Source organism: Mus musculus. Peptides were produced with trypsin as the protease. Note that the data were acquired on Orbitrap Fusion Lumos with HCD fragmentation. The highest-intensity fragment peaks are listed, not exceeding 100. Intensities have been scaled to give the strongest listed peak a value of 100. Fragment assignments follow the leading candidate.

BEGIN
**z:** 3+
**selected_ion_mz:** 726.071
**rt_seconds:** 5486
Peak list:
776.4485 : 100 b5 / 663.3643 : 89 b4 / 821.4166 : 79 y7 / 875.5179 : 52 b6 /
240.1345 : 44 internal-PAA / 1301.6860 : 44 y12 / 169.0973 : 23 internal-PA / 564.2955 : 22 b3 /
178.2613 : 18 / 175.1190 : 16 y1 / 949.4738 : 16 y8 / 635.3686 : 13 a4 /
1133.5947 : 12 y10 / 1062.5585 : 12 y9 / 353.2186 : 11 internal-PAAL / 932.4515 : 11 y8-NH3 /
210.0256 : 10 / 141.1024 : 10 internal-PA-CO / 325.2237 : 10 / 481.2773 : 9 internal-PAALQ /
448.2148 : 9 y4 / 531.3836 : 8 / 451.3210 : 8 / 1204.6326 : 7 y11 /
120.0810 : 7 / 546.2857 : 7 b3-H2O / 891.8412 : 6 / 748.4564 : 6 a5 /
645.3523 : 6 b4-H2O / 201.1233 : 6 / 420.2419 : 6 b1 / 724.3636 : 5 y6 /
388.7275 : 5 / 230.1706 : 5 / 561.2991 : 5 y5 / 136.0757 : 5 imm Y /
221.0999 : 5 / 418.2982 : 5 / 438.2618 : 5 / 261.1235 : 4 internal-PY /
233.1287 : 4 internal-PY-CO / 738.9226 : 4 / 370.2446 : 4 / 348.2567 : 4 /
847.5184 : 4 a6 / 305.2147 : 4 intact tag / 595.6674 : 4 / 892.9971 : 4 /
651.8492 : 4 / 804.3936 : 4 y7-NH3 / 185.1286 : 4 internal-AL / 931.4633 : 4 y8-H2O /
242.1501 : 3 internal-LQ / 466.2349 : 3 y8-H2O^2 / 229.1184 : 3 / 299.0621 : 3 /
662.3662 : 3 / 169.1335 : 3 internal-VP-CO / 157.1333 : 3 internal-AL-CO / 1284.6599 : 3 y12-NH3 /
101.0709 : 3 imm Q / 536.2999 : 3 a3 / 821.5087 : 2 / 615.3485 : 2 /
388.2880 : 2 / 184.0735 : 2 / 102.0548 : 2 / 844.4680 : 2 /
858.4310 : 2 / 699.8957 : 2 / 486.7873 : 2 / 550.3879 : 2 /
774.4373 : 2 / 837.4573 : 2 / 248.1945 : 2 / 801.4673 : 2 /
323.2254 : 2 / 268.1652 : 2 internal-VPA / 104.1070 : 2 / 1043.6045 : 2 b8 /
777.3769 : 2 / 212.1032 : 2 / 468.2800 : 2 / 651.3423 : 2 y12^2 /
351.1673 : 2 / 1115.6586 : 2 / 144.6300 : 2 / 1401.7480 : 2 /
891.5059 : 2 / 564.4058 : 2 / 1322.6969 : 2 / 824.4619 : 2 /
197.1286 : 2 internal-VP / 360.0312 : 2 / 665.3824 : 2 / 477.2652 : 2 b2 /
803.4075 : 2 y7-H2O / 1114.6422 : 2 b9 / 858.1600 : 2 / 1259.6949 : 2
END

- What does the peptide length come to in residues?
  Length: 18 residues.

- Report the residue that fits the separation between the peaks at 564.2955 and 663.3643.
  The gap is 99.0688, which matches valine (V), residue mass 99.0684.

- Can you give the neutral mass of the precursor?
  The expression (m/z − 1.00728) × 3 evaluates to 2175.191 Da.

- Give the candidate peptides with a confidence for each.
  [+304.2071]-DGSVLVPAALQPYLGTDR
Probability: 99%

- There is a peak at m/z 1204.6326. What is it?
  Assignment for m/z 1204.6326: y11, i.e. the last 11 residues (AALQPYLGTDR), charge 1+.

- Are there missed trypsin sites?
  Missed sites: 0.

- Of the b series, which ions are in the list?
  b1, b2, b3, b4, b5, b6, b8 and b9.